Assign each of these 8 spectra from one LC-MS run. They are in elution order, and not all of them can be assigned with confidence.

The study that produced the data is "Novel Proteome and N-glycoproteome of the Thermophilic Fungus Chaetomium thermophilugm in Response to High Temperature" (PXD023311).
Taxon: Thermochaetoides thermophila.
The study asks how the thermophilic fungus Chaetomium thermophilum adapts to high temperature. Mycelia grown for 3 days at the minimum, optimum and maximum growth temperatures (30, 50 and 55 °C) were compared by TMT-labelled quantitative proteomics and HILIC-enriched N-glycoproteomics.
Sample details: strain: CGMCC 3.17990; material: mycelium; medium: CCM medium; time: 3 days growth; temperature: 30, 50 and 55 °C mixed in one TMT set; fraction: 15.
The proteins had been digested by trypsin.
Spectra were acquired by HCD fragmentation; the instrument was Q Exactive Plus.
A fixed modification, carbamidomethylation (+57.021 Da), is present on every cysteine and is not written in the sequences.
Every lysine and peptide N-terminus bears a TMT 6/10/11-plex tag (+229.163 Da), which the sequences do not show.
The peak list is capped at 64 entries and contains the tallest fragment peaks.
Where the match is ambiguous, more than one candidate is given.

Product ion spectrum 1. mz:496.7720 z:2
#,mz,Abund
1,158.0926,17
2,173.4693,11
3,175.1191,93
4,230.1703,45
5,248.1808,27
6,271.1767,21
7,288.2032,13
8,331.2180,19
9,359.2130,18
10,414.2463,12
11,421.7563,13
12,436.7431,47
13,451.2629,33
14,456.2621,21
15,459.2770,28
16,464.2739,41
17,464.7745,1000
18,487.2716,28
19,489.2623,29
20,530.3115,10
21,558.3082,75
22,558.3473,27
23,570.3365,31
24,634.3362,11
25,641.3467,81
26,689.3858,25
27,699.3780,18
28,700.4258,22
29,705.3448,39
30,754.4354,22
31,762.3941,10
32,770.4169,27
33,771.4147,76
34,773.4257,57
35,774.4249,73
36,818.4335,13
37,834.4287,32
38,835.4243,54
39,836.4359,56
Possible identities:
1) EGAAM(+15.99)IR | 99%
PTMs: oxidation on M5
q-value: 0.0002
Peak annotations:
158.0926: y1-NH3
175.1191: y1
230.1703: tag ion
271.1767: y2-NH3
288.2032: y2
331.2180: a1
359.2130: b1
459.2770: a3
464.7745: parent-CH4SO++
487.2716: b3
530.3115: a4
558.3082: b4
570.3365: y6-CH4SO
634.3362: y6
641.3467: b5-CH4SO
705.3448: b5
754.4354: b6-CH4SO
818.4335: b6

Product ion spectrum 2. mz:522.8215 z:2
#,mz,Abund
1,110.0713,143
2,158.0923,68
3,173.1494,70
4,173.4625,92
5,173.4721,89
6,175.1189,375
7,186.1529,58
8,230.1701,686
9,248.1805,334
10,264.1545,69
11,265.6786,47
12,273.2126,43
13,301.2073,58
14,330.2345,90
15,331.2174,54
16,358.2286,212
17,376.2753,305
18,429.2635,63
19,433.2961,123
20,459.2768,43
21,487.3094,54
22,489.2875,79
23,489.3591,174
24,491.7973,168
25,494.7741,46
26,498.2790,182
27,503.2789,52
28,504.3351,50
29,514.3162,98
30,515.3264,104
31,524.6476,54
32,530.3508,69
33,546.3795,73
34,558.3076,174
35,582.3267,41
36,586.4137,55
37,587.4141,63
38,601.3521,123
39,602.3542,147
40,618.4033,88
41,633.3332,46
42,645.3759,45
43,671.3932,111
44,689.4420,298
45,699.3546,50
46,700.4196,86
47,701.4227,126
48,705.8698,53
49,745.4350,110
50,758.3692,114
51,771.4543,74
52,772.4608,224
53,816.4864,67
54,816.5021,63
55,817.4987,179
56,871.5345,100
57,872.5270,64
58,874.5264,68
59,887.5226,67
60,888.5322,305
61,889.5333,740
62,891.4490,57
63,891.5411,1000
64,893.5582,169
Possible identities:
1) AGGSVVAVR | 85%
PTMs: only the fixed ones
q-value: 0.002
Peak annotations:
158.0923: y1-NH3
175.1189: y1
230.1701: tag ion
273.2126: a1
301.2073: b1
330.2345: a2
358.2286: b2
601.3521: b5
700.4196: b6
771.4543: b7

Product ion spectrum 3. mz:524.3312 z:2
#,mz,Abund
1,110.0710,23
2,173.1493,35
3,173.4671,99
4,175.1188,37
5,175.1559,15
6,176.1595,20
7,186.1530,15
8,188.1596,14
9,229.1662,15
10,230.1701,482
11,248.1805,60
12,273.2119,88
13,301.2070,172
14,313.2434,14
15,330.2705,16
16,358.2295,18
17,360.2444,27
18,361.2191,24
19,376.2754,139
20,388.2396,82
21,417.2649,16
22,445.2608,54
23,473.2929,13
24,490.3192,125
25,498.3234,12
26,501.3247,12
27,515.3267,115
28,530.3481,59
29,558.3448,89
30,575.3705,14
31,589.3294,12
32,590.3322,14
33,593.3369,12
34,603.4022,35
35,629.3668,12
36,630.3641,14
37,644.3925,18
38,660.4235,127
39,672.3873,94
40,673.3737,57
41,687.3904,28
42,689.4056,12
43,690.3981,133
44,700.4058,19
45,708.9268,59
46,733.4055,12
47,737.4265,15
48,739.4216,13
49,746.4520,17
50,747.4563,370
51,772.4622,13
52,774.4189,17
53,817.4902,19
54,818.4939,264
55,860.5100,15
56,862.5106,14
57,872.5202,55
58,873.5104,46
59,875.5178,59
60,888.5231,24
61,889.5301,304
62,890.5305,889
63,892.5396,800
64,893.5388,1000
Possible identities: unknown

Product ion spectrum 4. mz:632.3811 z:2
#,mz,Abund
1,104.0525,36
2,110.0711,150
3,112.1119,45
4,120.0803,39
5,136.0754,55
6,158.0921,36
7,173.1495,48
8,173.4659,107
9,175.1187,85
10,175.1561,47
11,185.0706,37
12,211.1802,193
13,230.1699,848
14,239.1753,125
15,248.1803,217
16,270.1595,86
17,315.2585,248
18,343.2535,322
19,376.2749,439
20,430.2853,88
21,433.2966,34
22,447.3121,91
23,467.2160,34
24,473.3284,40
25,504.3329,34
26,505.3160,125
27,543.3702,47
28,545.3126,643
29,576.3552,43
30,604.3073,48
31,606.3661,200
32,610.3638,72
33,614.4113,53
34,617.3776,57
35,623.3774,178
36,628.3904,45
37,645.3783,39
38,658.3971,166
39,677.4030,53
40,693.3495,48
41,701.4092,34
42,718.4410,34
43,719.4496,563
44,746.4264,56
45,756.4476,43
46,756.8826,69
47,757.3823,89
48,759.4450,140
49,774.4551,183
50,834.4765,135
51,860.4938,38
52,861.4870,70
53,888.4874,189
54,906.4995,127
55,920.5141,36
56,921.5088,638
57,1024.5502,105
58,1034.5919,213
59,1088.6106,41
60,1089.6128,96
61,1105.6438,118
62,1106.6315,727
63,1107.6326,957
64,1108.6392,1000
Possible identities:
1) ISDLTEK | 99%
PTMs: only the fixed ones
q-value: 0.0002
Peak annotations:
230.1699: tag ion
315.2585: a1
343.2535: b1
376.2749: y1
430.2853: b2
505.3160: y2
545.3126: b3
606.3661: y3
623.3774: parent-H2O++
658.3971: b4
719.4496: y4
759.4450: b5
834.4765: y5
860.4938: a6
888.4874: b6
921.5088: y6

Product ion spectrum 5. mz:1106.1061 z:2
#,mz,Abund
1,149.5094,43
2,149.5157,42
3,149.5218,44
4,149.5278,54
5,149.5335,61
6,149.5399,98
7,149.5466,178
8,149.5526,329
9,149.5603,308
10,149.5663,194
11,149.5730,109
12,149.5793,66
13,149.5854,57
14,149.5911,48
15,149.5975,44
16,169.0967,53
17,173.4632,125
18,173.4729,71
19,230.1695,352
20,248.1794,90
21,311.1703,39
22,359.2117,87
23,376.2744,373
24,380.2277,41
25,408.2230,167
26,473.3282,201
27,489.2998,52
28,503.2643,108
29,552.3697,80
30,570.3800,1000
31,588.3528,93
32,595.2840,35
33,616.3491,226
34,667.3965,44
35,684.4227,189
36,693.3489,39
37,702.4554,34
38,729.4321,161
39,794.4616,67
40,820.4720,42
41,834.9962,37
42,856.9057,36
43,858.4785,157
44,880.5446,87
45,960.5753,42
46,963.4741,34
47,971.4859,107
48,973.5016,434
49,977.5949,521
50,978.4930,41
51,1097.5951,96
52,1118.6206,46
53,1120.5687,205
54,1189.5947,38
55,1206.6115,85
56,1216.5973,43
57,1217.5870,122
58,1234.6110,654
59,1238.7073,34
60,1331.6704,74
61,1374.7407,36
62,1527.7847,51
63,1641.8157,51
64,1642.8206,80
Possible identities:
1) EGSLLEDFNPPVNPPK | 99%
PTMs: only the fixed ones
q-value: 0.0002
Peak annotations:
230.1695: tag ion
311.1703: internal PVN
359.2117: b1
376.2744: y1
408.2230: internal NPPV
473.3282: y2
503.2643: b3
552.3697: y3-H2O
570.3800: y3
588.3528: a4
616.3491: b4
667.3965: y4-NH3
684.4227: y4
729.4321: b5
858.4785: b6
880.5446: y6
960.5753: y7-NH3
973.5016: b7
977.5949: y7
1097.5951: parent-NH3++
1120.5687: b8
1206.6115: a9
1216.5973: b9-H2O
1217.5870: b9-NH3
1234.6110: b9
1238.7073: y9
1331.6704: b10
1527.7847: b12
1641.8157: b13
1642.8206: b13 iso1

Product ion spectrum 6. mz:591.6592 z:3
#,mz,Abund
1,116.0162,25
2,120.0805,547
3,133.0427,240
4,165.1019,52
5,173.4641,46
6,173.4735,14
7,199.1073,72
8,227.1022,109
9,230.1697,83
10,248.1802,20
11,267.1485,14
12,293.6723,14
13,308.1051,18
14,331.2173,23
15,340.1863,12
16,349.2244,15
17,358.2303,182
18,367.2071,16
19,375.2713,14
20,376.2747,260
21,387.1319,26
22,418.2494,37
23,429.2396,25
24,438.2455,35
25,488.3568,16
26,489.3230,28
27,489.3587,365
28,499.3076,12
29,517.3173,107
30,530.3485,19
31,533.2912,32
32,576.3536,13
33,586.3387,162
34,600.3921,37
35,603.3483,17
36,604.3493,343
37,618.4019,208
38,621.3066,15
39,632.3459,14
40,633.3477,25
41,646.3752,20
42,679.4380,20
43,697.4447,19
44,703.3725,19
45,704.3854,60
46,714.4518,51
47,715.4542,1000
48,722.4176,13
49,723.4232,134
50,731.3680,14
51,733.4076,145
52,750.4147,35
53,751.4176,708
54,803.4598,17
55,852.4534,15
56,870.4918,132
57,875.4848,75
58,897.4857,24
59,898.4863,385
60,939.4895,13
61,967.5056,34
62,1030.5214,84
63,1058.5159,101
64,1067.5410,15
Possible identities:
1) TSVSFFCPELK | 99%
PTMs: only the fixed ones
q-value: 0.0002
Peak annotations:
120.0805: immonium F
133.0427: immonium C(cam)
199.1073: internal PE-CO
227.1022: internal PE
230.1697: tag ion
308.1051: internal FC
331.2173: b1
340.1863: internal PEL
349.2244: y4-H2O++
358.2303: y4++
376.2747: y1
387.1319: internal CPE
418.2494: b2
429.2396: y5-H2O++
438.2455: y5++
489.3230: a3
489.3587: y2
499.3076: b3-H2O
517.3173: b3
576.3536: a4
586.3387: b4-H2O
600.3921: y3-H2O
604.3493: b4
618.4019: y3
697.4447: y4-H2O
715.4542: y4
723.4232: a5
733.4076: b5-H2O
751.4176: b5
870.4918: a6
875.4848: y5
898.4863: b6
1030.5214: a7
1058.5159: b7

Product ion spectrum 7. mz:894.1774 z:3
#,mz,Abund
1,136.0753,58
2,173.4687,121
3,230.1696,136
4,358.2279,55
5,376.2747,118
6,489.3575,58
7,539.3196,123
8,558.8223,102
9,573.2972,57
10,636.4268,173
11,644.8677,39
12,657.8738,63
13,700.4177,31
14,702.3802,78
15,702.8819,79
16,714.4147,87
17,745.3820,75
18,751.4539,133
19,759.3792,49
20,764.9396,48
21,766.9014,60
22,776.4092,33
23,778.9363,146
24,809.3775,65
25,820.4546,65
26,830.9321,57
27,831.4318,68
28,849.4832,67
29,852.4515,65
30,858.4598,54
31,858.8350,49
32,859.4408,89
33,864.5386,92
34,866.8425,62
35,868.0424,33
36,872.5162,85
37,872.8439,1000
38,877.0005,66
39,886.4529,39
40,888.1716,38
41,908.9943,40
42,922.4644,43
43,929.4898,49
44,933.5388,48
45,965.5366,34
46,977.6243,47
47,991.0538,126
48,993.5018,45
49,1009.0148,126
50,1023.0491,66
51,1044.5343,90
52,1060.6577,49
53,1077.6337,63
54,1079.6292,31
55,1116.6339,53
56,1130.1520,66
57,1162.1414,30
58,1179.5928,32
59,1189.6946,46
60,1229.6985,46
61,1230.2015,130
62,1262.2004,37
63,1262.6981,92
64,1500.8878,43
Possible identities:
1) QTGNEKPTLEM(+15.99)LLDFLK | 99%
PTMs: oxidation on M11
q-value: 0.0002
Peak annotations:
230.1696: tag ion
358.2279: b1
376.2747: y1
489.3575: y2
558.8223: b6++
636.4268: y3
657.8738: b8++
714.4147: b9++
751.4539: y4
759.3792: b5
778.9363: b10++
852.4515: b11++
864.5386: y5
872.8439: parent-CH4SO+++
888.1716: parent-H2O+++
908.9943: b12++
965.5366: b13++
977.6243: y6
1023.0491: b14++
1060.6577: y7-CH4SO
1116.6339: b6
1130.1520: y16-CH4SO++
1162.1414: y16++
1189.6946: y8-CH4SO
1500.8878: y11-CH4SO

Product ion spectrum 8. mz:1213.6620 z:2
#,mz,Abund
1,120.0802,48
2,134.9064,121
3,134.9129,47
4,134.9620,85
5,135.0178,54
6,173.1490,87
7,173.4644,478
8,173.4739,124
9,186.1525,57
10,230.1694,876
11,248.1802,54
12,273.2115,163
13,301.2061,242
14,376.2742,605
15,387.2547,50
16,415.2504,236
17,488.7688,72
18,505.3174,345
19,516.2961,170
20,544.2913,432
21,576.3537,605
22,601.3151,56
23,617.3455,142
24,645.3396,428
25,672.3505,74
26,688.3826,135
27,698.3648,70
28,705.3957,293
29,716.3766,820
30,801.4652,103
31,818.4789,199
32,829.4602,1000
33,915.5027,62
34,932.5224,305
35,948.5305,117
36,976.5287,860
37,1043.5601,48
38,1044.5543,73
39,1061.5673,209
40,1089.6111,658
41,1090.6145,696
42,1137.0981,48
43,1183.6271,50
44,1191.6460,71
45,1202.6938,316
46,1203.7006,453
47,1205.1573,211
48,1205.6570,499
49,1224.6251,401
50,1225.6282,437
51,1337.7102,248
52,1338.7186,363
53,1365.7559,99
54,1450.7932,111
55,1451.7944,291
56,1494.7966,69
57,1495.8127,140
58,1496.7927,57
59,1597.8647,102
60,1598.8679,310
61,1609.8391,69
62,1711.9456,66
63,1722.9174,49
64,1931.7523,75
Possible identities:
1) ANETALFLLYENLEAEK | 99%
PTMs: only the fixed ones
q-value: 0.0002
Peak annotations:
120.0802: immonium F
230.1694: tag ion
273.2115: a1
301.2061: b1
376.2742: y1
387.2547: a2
415.2504: b2
505.3174: y2
516.2961: a3
544.2913: b3
576.3537: y3
617.3455: a4
645.3396: b4
688.3826: a5
698.3648: b5-H2O
705.3957: y4
716.3766: b5
801.4652: a6
818.4789: y5
829.4602: b6
915.5027: y6-NH3
932.5224: y6
948.5305: a7
976.5287: b7
1043.5601: y7-H2O
1061.5673: y7
1089.6111: b8
1090.6145: b8 iso1
1202.6938: b9
1203.7006: b9 iso1
1205.1573: parent-NH3++
1205.6570: parent-NH3++ iso1
1224.6251: y8
1225.6282: y8 iso1
1337.7102: y9
1338.7186: y9 iso1
1365.7559: b10
1450.7932: y10
1494.7966: b11
1597.8647: y11